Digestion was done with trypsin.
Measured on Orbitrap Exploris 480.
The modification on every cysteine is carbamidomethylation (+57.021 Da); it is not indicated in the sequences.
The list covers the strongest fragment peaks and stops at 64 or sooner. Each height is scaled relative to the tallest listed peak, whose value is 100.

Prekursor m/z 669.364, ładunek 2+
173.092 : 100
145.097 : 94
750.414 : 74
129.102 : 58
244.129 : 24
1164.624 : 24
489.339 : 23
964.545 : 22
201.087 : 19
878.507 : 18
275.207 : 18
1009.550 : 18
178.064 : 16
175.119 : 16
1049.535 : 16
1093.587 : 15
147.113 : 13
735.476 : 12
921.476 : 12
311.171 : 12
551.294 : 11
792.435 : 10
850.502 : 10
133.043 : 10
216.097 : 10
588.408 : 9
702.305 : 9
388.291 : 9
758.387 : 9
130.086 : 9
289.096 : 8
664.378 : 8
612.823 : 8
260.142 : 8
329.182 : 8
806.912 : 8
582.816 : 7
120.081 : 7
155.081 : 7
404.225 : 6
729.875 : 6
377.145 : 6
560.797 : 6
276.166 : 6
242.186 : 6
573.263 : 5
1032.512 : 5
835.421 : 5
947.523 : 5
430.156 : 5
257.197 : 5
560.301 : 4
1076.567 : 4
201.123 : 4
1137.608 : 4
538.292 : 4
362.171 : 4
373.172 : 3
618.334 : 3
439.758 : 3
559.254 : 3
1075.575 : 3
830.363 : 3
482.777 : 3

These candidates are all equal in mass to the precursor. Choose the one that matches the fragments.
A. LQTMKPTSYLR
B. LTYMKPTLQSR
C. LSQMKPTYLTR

LSQMKPTYLTR, candidate C. Matched b and y ions per candidate: 3 for A, 3 for B and 10 for C.

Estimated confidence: secure
Labelled peaks: y1 +R at 175.119; y2 +T at 276.166; y6 at 750.414; y7 +K at 878.507; y7++ at 439.758; y8 +M at 1009.550; y9 +Q at 1137.608; y10++ +S at 612.823; b2 +LS at 201.123; b3 +Q at 329.182; y9-H2O++ at 560.301; y9-NH3++ at 560.797; b3-H2O at 311.171; int(PTY) at 362.171
Probable co-eluting peptide: TAAENDFVTLKK, charge 2, m/z 668.86; its peaks: y1 at 147.113; b2 at 173.092; b3 at 244.129; y2 at 275.207; b4 at 373.172; y3 at 388.291; y4 at 489.339; y5 at 588.408; y6 at 735.476; y7 at 850.502; y8 at 964.545; y9 at 1093.587; y10 at 1164.624